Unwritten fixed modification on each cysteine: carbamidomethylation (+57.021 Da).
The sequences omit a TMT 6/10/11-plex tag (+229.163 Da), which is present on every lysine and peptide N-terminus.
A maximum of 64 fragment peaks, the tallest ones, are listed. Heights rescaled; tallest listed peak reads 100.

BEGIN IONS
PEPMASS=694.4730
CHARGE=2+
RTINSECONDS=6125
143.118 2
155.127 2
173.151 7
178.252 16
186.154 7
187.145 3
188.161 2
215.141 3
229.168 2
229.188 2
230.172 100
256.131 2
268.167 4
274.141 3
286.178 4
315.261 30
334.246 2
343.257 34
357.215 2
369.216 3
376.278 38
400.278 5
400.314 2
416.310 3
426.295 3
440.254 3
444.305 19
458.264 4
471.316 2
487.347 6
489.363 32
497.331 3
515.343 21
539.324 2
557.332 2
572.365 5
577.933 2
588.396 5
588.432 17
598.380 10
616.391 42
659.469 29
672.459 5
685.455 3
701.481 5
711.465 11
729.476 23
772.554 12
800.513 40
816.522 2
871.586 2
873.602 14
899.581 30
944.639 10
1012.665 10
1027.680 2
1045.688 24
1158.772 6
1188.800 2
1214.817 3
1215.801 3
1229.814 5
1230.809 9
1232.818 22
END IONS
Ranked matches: {"ITATIAVLK": "99%"}
PTMs: only the fixed ones | Matched intensity: 82% | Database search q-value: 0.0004 | Measured neutral mass: 1386.931 Da | Order taken from the database: none
Labelled peaks: 187.145: internal-TI-CO, 215.141: internal-TI, 230.172: whole tag, 256.131: internal-TAT-H2O, 268.167: internal-ATI-H2O, 274.141: internal-TAT, 286.178: internal-ATI, 315.261: a1, 343.257: b1, 357.215: internal-ATIA, 376.278: y1, 416.310: a2, 426.295: b2-H2O, 444.305: b2, 487.347: a3, 489.363: y2, 497.331: b3-H2O, 515.343: b3, 588.396: a4, 588.432: y3, 598.380: b4-H2O, 616.391: b4, 659.469: y4, 701.481: a5, 711.465: b5-H2O, 729.476: b5, 772.554: y5, 800.513: b6, 871.586: a7, 873.602: y6, 899.581: b7, 944.639: y7, 1012.665: b8, 1027.680: y8-H2O, 1045.688: y8

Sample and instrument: The sample was taken from Desulfitobacterium hafniense DCB-2. Recorded for this sample: strain: DCB-2; material: cells; extract: OFF-Gel peptide fraction; fraction: 12. The proteins underwent trypsin digestion. Spectra were recorded on Orbitrap Fusion Lumos using HCD fragmentation.